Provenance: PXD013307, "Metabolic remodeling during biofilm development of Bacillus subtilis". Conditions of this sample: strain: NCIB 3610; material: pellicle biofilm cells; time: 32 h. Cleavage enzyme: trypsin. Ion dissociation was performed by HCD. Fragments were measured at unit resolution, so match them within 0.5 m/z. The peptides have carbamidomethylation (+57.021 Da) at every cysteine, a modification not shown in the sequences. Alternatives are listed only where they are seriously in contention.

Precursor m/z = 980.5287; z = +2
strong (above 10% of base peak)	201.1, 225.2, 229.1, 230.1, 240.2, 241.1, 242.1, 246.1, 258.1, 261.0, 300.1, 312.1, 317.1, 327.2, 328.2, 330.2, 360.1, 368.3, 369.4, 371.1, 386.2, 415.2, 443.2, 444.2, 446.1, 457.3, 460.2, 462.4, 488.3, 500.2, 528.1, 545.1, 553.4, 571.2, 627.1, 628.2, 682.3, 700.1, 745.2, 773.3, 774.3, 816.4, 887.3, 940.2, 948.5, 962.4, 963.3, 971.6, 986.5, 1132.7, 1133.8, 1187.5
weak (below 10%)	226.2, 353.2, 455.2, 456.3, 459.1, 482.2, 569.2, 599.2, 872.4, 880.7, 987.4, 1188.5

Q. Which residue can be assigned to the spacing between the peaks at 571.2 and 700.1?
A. The separation is 128.9, consistent with glutamate (E) at residue mass 129.0.

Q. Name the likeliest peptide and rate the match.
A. TVELQEKPYVPMVEAVK
Est. probability: 0.99

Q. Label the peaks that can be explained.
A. 201.1 b2; 229.1 y2-NH3; 246.1 y2; 300.1 y3-NH3; 312.1 b3-H2O; 317.1 y3; 330.2 b3; 415.2 a4; 443.2 b4; 444.2 b4 iso1; 446.1 y4; 571.2 b5; 682.3 b6-H2O; 700.1 b6; 773.3 y7; 774.3 y7 iso1; 872.4 y8; 971.6 prec-H2O++; 1132.7 y10; 1133.8 y10 iso1; 1187.5 b10; 1188.5 b10 iso1

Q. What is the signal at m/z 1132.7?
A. m/z 1132.7 is due to y10, that is, the last 10 residues (PYVPMVEAVK), charge 1+.